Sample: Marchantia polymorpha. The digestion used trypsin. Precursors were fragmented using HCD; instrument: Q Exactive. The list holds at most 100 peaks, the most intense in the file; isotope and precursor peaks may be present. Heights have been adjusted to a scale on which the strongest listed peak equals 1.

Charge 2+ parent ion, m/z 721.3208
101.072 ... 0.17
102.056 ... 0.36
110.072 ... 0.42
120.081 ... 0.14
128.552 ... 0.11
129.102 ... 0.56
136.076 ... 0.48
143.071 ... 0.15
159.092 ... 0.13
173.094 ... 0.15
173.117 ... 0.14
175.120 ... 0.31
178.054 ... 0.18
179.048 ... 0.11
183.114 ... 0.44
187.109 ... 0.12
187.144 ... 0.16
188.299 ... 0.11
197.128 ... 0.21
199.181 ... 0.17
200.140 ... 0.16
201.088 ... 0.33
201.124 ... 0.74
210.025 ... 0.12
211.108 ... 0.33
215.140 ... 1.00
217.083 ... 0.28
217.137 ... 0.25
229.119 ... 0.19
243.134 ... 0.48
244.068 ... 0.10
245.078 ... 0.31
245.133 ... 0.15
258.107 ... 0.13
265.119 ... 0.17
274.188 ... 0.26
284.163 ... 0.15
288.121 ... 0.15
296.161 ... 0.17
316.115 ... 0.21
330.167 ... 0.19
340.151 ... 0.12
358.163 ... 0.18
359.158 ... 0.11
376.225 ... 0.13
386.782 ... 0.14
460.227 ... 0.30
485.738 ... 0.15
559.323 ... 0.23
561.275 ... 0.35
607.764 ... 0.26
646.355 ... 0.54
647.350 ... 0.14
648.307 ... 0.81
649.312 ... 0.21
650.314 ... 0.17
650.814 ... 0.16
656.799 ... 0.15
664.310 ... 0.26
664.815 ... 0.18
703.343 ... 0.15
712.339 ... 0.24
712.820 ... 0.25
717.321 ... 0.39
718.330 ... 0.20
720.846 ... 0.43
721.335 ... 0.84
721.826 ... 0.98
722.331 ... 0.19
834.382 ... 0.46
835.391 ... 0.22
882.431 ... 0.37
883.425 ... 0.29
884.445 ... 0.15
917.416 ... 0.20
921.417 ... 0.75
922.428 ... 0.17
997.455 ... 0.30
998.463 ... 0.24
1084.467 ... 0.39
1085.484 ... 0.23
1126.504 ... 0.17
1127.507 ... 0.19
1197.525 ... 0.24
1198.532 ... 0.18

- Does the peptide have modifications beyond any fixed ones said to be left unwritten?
  Nope.

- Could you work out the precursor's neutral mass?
  It comes to 1440.627 Da, via (m/z − 1.00728) × 2.

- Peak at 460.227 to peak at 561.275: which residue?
  The match is threonine (T): gap 101.048, residue mass 101.048.

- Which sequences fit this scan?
  EVEYSWSTGGGGGR (99%)

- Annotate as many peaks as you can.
  175.12 [y1] | 460.23 [y6] | 561.28 [y7] | 648.31 [y8] | 834.38 [y9] | 921.42 [y10] | 1084.47 [y11] | 656.80 [y13 2+] | 229.12 [b2] | 358.16 [b3] | 211.11 [b2-H2O] | 340.15 [b3-H2O] | 102.06 [a1] | 201.12 [a2] | 330.17 [a3] | 136.08 [imm(Y)] | 159.09 [imm(W)] | 649.31 [y8 iso1] | 650.31 [y8 iso2] | 835.39 [y9 iso1] | 922.43 [y10 iso1]